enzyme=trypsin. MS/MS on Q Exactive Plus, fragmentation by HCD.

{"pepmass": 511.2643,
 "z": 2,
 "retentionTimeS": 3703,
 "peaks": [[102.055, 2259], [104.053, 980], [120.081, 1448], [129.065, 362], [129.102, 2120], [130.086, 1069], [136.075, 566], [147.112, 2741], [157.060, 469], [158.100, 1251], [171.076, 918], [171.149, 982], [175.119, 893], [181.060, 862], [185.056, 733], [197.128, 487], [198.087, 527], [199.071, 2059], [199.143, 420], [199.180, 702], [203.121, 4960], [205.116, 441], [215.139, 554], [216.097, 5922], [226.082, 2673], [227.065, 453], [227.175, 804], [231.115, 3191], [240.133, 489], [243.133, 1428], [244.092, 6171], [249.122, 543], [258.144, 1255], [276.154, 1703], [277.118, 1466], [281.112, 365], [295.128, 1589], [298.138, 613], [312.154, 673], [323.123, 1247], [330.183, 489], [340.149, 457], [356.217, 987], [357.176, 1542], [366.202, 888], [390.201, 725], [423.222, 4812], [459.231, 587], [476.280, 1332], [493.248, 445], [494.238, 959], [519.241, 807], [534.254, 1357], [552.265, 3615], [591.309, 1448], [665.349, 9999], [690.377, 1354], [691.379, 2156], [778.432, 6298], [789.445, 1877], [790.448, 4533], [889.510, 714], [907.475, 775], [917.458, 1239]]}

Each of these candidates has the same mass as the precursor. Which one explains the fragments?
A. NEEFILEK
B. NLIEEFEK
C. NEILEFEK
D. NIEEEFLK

Choice C (NEILEFEK).

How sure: high, 99%
Marked peaks: [(102.055, "Imm-E"), (120.081, "Imm-F"), (129.102, "y1-H2O"), (130.086, "y1-NH3"), (147.112, "y1"), (199.180, "int. IL-CO"), (215.139, "int. EI-CO"), (216.097, "a2"), (226.082, "b2-H2O"), (227.065, "b2-NH3"), (227.175, "int. IL"), (243.133, "int. EI"), (244.092, "b2"), (249.122, "int. EF-CO"), (258.144, "y2-H2O"), (276.154, "y2"), (277.118, "int. EF"), (340.149, "b3-NH3"), (356.217, "int. EIL"), (357.176, "b3"), (390.201, "int. LEF"), (423.222, "y3"), (519.241, "int. LEFE"), (534.254, "y4-H2O"), (552.265, "y4"), (665.349, "y5"), (778.432, "y6"), (907.475, "y7")]
Likely co-fragmented peptide: MVVVDISTR, charge 2, m/z 510.28; its peaks: y1 175.119, b2 231.115, b3 330.183, y4 476.280, y5 591.309, y6 690.377, y7 789.445